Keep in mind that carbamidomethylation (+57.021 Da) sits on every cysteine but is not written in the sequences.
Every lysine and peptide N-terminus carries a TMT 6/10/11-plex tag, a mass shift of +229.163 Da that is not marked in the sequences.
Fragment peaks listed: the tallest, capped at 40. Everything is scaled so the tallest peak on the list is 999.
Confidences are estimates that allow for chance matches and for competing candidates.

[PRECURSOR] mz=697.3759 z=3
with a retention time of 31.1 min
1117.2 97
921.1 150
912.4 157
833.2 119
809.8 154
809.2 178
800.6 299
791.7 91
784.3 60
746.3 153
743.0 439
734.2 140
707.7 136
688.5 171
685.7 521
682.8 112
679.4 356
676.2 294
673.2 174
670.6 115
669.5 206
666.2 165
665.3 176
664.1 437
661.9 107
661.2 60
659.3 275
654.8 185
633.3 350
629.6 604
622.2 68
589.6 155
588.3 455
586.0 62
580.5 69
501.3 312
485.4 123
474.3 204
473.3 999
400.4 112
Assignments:
473.3 y2 +PK
588.3 y3 +D
659.3 y4 +A
746.3 y5 +S
833.2 y6 +S
589.6 y10++
400.4 b2 +AV
501.3 b3 +T
784.3 b6 +PVS
912.4 b7 +Q
485.4 b8++ +G
586.0 b10++ +SN
629.6 b11++ +S
673.2 b12++ +S
809.8 b15++ +SAD
688.5 y12-H2O++
679.4 b5-H2O
743.0 b14-H2O++
800.6 b15-H2O++
669.5 a5
474.3 y2 iso1
Proposed peptide: AVTPVSQGSNSSSADPK (99%)
Modified residues: only the fixed ones; Calculated mass: 2089.1057 Da; Explained intensity: 62%; Backbone bonds with an ion: 11 of 16; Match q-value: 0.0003; From protein: B-cell CLL/lymphoma 9 protein (BCL9, O00512); Neutral mass: 2089.106 Da

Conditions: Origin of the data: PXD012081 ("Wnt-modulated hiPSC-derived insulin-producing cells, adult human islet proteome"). The sample derives from Homo sapiens. Conditions of this sample: run type: fraction series; material: hiPSC-derived pancreatic endocrine cells and adult pancreatic islets (mixed in TMT pool); extract: basic pH reversed-phase peptide fraction. Protease: trypsin. Tandem mass spectra were obtained on Orbitrap Fusion by means of CID fragmentation. Low-resolution MS/MS; allow 0.5 m/z on fragment masses.